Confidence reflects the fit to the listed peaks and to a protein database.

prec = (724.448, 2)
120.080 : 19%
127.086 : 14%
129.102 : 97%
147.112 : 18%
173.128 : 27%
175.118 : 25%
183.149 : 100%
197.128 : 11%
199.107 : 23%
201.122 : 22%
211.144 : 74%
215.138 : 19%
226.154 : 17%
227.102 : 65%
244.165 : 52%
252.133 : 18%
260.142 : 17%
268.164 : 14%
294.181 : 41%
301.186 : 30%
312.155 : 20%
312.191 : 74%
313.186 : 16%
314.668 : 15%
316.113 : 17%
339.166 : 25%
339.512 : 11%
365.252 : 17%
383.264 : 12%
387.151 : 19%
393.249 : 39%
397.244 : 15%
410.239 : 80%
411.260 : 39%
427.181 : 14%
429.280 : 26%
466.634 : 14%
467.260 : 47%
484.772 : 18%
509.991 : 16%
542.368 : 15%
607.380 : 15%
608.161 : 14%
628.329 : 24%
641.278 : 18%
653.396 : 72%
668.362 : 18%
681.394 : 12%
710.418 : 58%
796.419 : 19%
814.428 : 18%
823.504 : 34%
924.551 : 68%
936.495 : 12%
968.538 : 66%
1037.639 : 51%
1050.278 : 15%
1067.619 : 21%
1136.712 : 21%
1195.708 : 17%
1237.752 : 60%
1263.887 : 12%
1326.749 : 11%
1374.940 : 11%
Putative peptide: PITVITLGPPSKPK [0.99]
Formula: C68H118N16O18
Monoisotopic mass: 1446.8810 Da
Bond coverage: 9 of 13
Protein match: Titin (TTN, Q8WZ42)
Protein positions: 28575-28588
Neutral mass: 1446.881 Da
Annotation:
120.080 : 19% <?>
127.086 : 14% <?>
129.102 : 97% <y1-H2O>
147.112 : 18% <y1>
173.128 : 27% <int(TV-CO)>
175.118 : 25% <?>
183.149 : 100% <a2>
197.128 : 11% <int(IT-H2O)>
199.107 : 23% <?>
201.122 : 22% <int(TV)>
211.144 : 74% <b2>
215.138 : 19% <int(IT)>
226.154 : 17% <y2-H2O>
227.102 : 65% <?>
244.165 : 52% <y2>
252.133 : 18% <int(GPP)>
260.142 : 17% <?>
268.164 : 14% <int(LGP)>
294.181 : 41% <b3-H2O>
301.186 : 30% <?>
312.155 : 20% <?>
312.191 : 74% <b3>
313.186 : 16% <int(PSK)>
314.668 : 15% <?>
316.113 : 17% <?>
339.166 : 25% <int(GPPS)>
339.512 : 11% <?>
365.252 : 17% <?>
383.264 : 12% <a4>
387.151 : 19% <?>
393.249 : 39% <b4-H2O>
397.244 : 15% <?>
410.239 : 80% <int(PPSK)>
411.260 : 39% <b4>
427.181 : 14% <?>
429.280 : 26% <?>
466.634 : 14% <?>
467.260 : 47% <?>
484.772 : 18% <?>
509.991 : 16% <?>
542.368 : 15% <?>
607.380 : 15% <b6-H2O>
608.161 : 14% <?>
628.329 : 24% <?>
641.278 : 18% <?>
653.396 : 72% <y6>
668.362 : 18% <?>
681.394 : 12% <?>
710.418 : 58% <y7>
796.419 : 19% <?>
814.428 : 18% <?>
823.504 : 34% <y8>
924.551 : 68% <y9>
936.495 : 12% <?>
968.538 : 66% <?>
1037.639 : 51% <y10>
1050.278 : 15% <?>
1067.619 : 21% <?>
1136.712 : 21% <y11>
1195.708 : 17% <?>
1237.752 : 60% <y12>
1263.887 : 12% <?>
1326.749 : 11% <?>
1374.940 : 11% <?>
Probable co-eluting peptide: LKGDVDVSLPEVEGEMKVPDVDIKGPK/4 at m/z 724.14, with y3 301.186, y4 429.280, y5 542.368, b6 628.329, b8 814.428, y9 968.538, y11 1195.708, y12 1326.749

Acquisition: The sample material stems from Homo sapiens. The sample: clinical group: histologically normal; time: fetal; material: heart; extract: basic reversed-phase peptide fractionation; method: basic reversed-phase fractionation, LTQ Orbitrap Elite; fraction: 01. The fragments were produced by HCD.